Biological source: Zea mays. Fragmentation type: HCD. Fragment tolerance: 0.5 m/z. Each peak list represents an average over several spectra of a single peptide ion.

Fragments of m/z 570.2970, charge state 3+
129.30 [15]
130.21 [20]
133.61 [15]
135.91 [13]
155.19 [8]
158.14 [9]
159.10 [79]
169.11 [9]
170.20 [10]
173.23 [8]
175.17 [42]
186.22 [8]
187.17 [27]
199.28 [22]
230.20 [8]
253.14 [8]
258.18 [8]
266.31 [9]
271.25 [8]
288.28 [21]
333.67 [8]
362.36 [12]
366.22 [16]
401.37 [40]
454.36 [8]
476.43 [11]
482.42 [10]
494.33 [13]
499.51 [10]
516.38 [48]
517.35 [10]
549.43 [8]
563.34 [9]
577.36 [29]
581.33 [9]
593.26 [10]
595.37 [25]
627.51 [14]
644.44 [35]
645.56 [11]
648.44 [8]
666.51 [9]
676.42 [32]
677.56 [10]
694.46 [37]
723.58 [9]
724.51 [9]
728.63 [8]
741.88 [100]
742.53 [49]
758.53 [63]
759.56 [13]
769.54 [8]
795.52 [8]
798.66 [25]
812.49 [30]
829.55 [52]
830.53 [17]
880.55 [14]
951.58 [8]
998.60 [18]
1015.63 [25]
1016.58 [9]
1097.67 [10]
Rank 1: IDHQTVWANQDLIR - very strong, 99%
Mods: none
Elemental formula: C75H117N23O23
Theoretical neutral mass: 1707.8693 Da
Share of listed intensity explained: 58%
Cleavages seen: 12 of 13
Peaks accounted for:
- y1, 175.17
- y2, 288.28
- y3, 401.37
- y4, 516.38
- y5, 644.44
- y6, 758.53
- y7, 829.55
- y8, 1015.63
- y13²⁺, 798.66
- b3, 366.22
- b4, 494.33
- b5, 595.37
- b6, 694.46
- b7, 880.55
- b8, 951.58
- b8²⁺, 476.43
- y1-NH3, 158.14
- y2-NH3, 271.25
- y8-NH3, 998.60
- y9-NH3, 1097.67
- b5-H2O, 577.36
- b6-H2O, 676.42
- imm W, 159.10
- y4 M+1, 517.35
- y5 M+1, 645.56
- b6-H2O M+1, 677.56
- y6 M+1, 759.56
- y7 M+1, 830.53
- y8 M+1, 1016.58